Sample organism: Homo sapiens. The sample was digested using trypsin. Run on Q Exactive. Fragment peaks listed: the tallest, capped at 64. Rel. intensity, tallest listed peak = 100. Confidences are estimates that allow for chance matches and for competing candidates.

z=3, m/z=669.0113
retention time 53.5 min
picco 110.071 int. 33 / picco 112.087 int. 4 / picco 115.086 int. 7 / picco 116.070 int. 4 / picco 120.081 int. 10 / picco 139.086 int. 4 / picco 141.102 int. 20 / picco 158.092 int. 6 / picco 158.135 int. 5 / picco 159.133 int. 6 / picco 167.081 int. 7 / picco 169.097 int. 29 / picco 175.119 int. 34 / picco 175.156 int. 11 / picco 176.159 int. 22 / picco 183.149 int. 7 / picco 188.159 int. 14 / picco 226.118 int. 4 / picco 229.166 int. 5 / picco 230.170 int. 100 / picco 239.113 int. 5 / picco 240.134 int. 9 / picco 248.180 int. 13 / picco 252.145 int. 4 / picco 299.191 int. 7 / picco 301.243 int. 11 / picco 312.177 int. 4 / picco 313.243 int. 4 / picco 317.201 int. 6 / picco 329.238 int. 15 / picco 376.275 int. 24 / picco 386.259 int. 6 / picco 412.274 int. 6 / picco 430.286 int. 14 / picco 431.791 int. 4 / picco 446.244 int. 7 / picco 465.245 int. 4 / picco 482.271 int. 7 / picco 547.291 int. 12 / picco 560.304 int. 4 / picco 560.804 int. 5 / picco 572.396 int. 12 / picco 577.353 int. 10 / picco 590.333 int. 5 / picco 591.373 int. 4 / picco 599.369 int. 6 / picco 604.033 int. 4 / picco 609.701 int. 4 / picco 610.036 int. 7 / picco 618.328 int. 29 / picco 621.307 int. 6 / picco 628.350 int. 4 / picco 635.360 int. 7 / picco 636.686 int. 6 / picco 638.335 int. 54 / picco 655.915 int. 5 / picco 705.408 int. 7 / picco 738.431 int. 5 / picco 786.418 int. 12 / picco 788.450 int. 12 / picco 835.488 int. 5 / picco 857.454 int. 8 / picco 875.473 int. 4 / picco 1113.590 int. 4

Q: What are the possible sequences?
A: {"(tmt)-VTFQT(ph)PLRDPQTHR": "99%"}

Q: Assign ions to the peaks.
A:
- immonium H, 110.071
- immonium R-NH3, 112.087
- immonium F, 120.081
- y1-NH3, 158.092
- y1, 175.119
- tag ion, 230.170
- a1, 301.243
- y2, 312.177
- b1, 329.238
- b2-H2O, 412.274
- b2, 430.286
- int PLRD, 482.271
- y9 2+, 560.304
- y9 2+ isotope, 560.804
- b3, 577.353
- y5-NH3, 621.307
- b9-H3PO4 2+, 635.360
- y5, 638.335
- b4, 705.408
- b5-H3PO4, 788.450